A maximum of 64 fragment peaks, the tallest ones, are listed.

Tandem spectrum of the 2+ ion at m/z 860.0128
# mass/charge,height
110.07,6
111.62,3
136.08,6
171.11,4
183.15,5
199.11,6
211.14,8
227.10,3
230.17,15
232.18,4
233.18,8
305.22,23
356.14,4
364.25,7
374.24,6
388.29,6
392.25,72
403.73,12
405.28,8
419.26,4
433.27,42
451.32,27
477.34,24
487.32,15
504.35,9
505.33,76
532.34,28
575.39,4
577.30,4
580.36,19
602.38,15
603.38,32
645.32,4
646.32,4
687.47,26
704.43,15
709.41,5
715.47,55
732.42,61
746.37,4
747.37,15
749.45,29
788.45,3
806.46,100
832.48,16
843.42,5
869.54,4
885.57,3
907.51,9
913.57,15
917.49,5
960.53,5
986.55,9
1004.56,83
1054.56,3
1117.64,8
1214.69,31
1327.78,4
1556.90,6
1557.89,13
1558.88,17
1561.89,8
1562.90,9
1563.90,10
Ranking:
1) [+304.2071]-SLPLPTPEEK[+304.2071]	0.99
Mods: a TMTpro tag on the N-terminus and a TMTpro tag on K10
Formula: C66[13C]14H133N13[15N]4O23
Calculated monoisotopic mass: 1718.0111 Da
Bond coverage: 9 of 9
Stretches of unproven order: none
Fragment assignments: 451.32 (y1), 580.36 (y2), 709.41 (y3), 806.46 (y4), 907.51 (y5), 1004.56 (y6), 1117.64 (y7), 1214.69 (y8), 1327.78 (y9), 392.25 (b1), 505.33 (b2), 602.38 (b3), 715.47 (b4), 913.57 (b6), 788.45 (y4-H2O), 986.55 (y6-H2O), 487.32 (b2-H2O), 364.25 (a1), 477.34 (a2), 687.47 (a4), 885.57 (a6), 171.11 (PT-CO internal), 183.15 (LP-CO internal), 199.11 (PT internal), 211.14 (LP internal), 227.10 (PE internal), 356.14 (PEE internal), 305.22 (intact tag)

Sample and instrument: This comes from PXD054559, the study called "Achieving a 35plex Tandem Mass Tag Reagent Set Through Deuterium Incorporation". The sample was taken from Homo sapiens. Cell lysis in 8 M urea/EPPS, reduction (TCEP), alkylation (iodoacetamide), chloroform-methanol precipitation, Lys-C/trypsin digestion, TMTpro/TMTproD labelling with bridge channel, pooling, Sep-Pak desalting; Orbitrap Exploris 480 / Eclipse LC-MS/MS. Recorded for this sample: material: cells. Cleaved with trypsin. Ion dissociation was performed by HCD.